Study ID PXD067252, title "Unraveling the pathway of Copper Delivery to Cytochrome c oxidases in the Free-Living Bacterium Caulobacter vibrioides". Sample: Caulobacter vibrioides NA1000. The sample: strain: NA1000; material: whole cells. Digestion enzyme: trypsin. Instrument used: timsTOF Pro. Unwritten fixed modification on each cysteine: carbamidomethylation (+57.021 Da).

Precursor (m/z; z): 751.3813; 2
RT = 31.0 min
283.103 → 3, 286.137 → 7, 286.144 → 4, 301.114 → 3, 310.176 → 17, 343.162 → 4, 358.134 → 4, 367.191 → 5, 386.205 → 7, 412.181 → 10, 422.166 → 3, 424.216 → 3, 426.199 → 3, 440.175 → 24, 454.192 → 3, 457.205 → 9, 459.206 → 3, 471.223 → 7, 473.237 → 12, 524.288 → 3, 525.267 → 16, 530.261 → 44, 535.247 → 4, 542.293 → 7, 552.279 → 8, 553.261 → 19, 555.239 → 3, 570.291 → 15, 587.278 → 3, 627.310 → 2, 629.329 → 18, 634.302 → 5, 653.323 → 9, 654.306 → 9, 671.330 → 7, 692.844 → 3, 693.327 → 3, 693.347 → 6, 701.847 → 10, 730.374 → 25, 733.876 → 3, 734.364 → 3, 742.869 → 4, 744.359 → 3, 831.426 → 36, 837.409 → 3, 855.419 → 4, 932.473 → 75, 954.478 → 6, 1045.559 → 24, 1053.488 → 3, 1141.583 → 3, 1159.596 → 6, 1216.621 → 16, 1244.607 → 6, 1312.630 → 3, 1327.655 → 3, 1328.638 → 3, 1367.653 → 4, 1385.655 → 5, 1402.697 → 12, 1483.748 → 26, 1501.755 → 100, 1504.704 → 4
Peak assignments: 283.103 EGN-H2O internal, 286.137 b3, 301.114 EGN internal, 310.176 y2, 343.162 b4, 358.134 GEGN internal, 386.205 GNLT internal, 440.175 b5-NH3, 457.205 b5, 473.237 y3, 530.261 y4, 542.293 a6, 552.279 b6-H2O, 553.261 b6-NH3, 570.291 b6, 629.329 y5, 653.323 b7-H2O, 654.306 b7-NH3, 671.330 b7, 692.844 y13-H2O^2, 693.327 y13-NH3^2, 701.847 y13^2, 730.374 y6, 742.869 p-NH3^2, 831.426 y7, 855.419 b9-H2O, 932.473 y8, 954.478 b10-H2O, 1045.559 y9, 1141.583 y10-H2O, 1159.596 y10, 1216.621 y11, 1327.655 y12-H2O, 1328.638 y12-NH3, 1385.655 y13-NH3, 1402.697 y13, 1501.755 p
Top candidate: VGEGNLTTTVGYYK (99%)
Modifications: none | Calculated mass: 1500.7460 Da | Mass error: +1.3 ppm | Matched intensity: 80% | Bonds covered: 11 of 13 | Protein match: TonB-dependent receptor (CCNA_03248, A0A0H3CB68) | Taxon: Caulobacter vibrioides | Stretches of unproven order: G2-E3, Y13-K14